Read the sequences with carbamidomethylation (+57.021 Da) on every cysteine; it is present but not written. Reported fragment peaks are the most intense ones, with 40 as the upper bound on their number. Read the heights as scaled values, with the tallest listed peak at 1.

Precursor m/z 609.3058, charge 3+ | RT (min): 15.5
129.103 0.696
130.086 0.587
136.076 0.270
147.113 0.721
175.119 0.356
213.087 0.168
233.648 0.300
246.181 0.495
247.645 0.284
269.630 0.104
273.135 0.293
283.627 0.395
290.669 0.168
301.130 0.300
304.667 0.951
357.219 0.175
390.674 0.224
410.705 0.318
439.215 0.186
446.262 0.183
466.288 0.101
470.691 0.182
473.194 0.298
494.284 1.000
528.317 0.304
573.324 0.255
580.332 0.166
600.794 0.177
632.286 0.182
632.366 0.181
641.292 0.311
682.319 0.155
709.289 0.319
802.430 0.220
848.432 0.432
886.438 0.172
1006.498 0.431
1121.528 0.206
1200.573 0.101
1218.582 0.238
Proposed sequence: RLSHNPDGTSESVAEVK 0.99
Theoretical neutral mass: 1824.8966 Da
Intensity explained: 66%
Cleavages seen: 12 of 16
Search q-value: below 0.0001
From protein: Uncharacterized protein (MXAN_4641, Q1D3G6)
Assigned peaks: b4 494.284; b5++ 304.667; y1 147.113; y1-H2O 129.103; y1-NH3 130.086; y2 246.181; y8 848.432; y10 1006.498; b7++ 410.705; b12++ 641.292; b4++ 247.645; y12 1218.582; y11 1121.528; b8++ 439.215; y4 446.262; b12-H2O++ 632.286; y6 632.366; y12-H2O++ 600.794; b3 357.219; int PD 213.087; b13-NH3++ 682.319; a4 466.288; y12-H2O 1200.573

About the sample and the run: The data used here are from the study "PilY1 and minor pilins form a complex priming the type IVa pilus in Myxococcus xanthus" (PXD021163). Species: Myxococcus xanthus DK 1622. Conditions of this sample: strain: DK1622 derivative. The peptides come from proteins digested with trypsin. Which instrument? Q Exactive.